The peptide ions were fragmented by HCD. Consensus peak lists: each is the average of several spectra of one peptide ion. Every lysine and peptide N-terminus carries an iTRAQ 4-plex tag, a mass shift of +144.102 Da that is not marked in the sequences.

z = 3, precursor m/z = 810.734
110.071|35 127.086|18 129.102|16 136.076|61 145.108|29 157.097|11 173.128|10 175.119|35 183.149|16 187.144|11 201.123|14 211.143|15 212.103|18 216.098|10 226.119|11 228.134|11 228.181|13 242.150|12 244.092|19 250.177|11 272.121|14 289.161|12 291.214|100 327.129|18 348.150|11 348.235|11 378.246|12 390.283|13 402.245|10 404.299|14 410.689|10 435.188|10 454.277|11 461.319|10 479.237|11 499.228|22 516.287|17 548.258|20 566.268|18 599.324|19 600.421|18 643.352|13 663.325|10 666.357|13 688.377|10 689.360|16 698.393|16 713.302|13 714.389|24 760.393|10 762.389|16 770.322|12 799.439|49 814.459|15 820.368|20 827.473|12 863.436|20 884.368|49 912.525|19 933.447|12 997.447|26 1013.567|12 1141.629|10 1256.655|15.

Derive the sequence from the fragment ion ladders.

The precursor m/z of 810.734 at charge 3+ translates to a neutral mass of 2429.180 Da.

Take water plus a proton (19.018) as the start and read the y series from the C-terminus:
y1 175.119: +156.101 = R
y2 289.161: +114.042 = N
y3 402.245: +113.084 = L/I
y4 516.287: +114.042 = N
y5 663.325: +147.038 = M(+15.99)
y6 762.389: +99.064 = V
y7 863.436: +101.047 = T
Gap from the last y ion to MH+: 1566.75 = an unassigned stretch

The b series is read from the N-terminus and starts from a proton (1.007):
b(n) 479.237: +478.230 = an unassigned stretch
b(n) 566.268: +87.031 = S
b(n) 713.302: +147.034 = M(+15.99)
b(n) 770.322: +57.020 = G
b(n) 884.368: +114.046 = N
b(n) 997.447: +113.079 = L/I

The complement of y 863.436 lies 570.31 from b 997.447: an unassigned stretch

These steps get as far as [gap 478.230]SM[Oxidation]GNL[gap 570.31]TVM[Oxidation]NLNR, leaving the gaps open. Any L could be I.

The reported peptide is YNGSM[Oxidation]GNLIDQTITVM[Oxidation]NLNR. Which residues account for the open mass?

The gap of 478.230 is [iTRAQ4plex]-YNG, calculated 478.230.
The gap of 570.31 is IDQTI, calculated 570.301.
The peptide's calculated mass is 2429.180 Da.

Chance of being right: 99%
Explained peaks: imm Y 136.08, y7-CH4SO 799.44, b7 884.37, y1 175.12, intact tag 145.11, b8 997.45, b7-CH4SO 820.37, y7 863.44, b4-H2O 548.26, y5-CH4SO 599.32, y8-CH4SO 912.53, b4 566.27, y4 516.29, y6-CH4SO 698.39, y6 762.39, y11-CH4SO 1256.66, b5 713.30, b6 770.32, y2 289.16, y9-CH4SO 1013.57, b8-CH4SO 933.45, b3 479.24, y5 663.33, y10-CH4SO 1141.63, y3 402.25